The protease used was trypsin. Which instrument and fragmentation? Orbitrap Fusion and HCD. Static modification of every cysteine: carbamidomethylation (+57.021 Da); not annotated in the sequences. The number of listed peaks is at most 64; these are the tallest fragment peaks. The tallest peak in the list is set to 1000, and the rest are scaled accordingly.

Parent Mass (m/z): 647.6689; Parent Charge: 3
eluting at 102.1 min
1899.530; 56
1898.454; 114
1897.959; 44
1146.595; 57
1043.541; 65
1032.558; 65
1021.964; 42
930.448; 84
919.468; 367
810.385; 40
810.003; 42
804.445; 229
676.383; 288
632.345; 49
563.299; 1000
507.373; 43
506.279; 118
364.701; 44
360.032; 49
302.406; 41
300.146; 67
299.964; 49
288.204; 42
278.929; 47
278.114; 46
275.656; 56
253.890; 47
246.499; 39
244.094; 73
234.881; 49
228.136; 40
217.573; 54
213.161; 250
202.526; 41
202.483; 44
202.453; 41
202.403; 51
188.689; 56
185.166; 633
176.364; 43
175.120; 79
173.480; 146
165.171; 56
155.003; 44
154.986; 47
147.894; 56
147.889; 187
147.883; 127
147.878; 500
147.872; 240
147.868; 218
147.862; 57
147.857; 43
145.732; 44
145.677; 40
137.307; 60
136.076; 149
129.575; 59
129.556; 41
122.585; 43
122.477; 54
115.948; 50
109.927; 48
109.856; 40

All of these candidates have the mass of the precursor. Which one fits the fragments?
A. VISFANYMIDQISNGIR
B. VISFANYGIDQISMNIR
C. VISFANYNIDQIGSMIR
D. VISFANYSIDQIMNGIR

C

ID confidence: 99%
Peak annotations:
  136.08 immonium Y
  175.12 y(1)
  185.17 a(2)
  213.16 b(2)
  228.14 int(NI)
  244.09 int(DQ)
  278.11 int(NY)
  288.20 y(2)
  506.28 y(4)
  563.30 y(5)
  632.35 b(6)
  676.38 y(6)
  804.45 y(7)
  919.47 y(8)
  1032.56 y(9)
  1146.60 y(10)